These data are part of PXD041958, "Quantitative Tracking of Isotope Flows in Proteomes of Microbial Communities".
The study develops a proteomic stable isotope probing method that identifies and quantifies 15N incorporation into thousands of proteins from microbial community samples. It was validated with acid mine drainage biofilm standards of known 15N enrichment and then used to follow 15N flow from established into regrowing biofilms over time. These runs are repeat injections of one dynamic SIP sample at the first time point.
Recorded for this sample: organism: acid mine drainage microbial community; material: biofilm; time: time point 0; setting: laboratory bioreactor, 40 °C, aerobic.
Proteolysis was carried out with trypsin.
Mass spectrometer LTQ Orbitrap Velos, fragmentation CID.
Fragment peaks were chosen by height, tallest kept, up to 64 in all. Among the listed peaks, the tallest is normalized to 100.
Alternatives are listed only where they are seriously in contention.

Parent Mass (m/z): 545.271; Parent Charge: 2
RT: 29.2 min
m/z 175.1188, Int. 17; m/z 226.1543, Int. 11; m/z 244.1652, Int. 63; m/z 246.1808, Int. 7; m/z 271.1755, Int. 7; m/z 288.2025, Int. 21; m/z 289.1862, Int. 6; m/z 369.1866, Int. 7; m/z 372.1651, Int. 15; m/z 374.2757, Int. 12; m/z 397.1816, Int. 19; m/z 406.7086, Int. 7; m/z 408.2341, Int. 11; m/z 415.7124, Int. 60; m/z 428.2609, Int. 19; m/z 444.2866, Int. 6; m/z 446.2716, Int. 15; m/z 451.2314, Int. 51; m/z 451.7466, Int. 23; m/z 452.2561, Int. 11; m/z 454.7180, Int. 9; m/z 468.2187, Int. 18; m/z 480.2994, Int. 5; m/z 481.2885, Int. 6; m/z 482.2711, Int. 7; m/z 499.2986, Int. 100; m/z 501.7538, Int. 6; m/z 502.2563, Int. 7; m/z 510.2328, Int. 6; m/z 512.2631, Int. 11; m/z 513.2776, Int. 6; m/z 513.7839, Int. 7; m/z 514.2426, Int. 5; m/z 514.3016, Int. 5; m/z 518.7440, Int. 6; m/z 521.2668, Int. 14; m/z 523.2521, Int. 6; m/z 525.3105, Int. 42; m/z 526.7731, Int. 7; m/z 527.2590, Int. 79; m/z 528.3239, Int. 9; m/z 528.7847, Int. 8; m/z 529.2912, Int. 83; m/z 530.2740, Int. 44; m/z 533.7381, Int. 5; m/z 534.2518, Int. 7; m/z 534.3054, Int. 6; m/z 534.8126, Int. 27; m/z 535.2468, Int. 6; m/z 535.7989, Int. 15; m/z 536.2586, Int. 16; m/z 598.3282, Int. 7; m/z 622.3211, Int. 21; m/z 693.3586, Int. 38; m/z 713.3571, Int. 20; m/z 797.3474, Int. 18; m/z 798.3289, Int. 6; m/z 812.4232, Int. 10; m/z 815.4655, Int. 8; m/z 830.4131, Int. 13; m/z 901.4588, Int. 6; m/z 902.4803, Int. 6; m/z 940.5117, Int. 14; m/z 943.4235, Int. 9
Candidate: STAHATATCVK
Reliability: near certain
Mods: none
Bond coverage: 7 of 10
Observed mass: 1088.527 Da
Fragment ions: 246.1808: y_2 | 369.1866: a_4 | 397.1816: b_4 | 406.7086: y_8-H2O++ | 415.7124: y_8++ | 451.2314: y_9++ | 468.2187: b_5 | 501.7538: y_10++ | 502.2563: y_10++ M+1 | 622.3211: y_6 | 693.3586: y_7 | 830.4131: y_8 | 901.4588: y_9 | 943.4235: b_10